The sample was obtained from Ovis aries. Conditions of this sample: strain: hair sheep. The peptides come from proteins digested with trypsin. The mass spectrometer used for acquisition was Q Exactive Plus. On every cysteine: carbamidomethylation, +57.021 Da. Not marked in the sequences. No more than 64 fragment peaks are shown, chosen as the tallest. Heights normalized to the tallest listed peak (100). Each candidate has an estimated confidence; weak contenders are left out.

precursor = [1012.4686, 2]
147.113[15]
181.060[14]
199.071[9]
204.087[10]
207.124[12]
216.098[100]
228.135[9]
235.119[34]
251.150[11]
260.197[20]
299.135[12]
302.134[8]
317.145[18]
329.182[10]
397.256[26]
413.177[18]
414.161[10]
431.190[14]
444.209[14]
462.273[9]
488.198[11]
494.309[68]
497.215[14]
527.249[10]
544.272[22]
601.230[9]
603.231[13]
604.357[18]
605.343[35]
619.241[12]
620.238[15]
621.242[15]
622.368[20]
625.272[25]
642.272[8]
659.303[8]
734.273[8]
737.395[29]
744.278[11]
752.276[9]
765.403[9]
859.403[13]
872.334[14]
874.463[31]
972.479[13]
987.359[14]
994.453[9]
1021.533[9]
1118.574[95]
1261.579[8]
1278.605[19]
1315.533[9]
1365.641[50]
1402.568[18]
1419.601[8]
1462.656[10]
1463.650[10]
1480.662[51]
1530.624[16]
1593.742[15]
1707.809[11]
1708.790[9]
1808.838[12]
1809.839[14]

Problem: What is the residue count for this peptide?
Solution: It has 17 residues.

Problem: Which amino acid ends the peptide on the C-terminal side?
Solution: It is lysine (K).

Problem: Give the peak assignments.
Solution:
- 216.098: b2
- 1118.574: y9
- 494.309: y4
- 1480.662: y12
- 1365.641: y11
- 605.343: y5-NH3
- 235.119: internal PH
- 737.395: y6
- 397.256: y3
- 625.272: internal PFHDQ
- 544.272: b5
- 622.368: y5
- 260.197: y2
- 1278.605: y10
- 317.145: b3
- 413.177: b4-H2O
- 1402.568: b12
- 1530.624: b13
- 147.113: y1
- 1593.742: y13
- 1809.839: y15 isotope
- 444.209: internal TNLD
- 431.190: b4
- 497.215: internal PFHD
- 207.124: internal PH-CO
- 299.135: b3-H2O
- 1808.838: y15
- 251.150: internal HL
- 329.182: internal TNL
- 527.249: b5-NH3
- 414.161: b4-NH3
- 1463.650: y12-NH3
- 1462.656: y12-H2O
- 199.071: b2-NH3
- 228.135: internal NL
- 642.272: b6-NH3
- 1261.579: y10-NH3
- 659.303: b6

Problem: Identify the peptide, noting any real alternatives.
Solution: SQTNLDSCPFHDQPHLK (confidence 99%)

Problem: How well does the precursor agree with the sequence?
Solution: Calculation gives m/z 1012.4682, hence an error of +0.4 ppm.

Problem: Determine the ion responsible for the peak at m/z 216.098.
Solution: The annotation at m/z 216.098 is b2, which stands for the first 2 residues (SQ), charge 1+.

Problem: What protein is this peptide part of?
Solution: Uncharacterized protein (JEQ12_004284, A0A6P9FQW5), residues 103 to 119.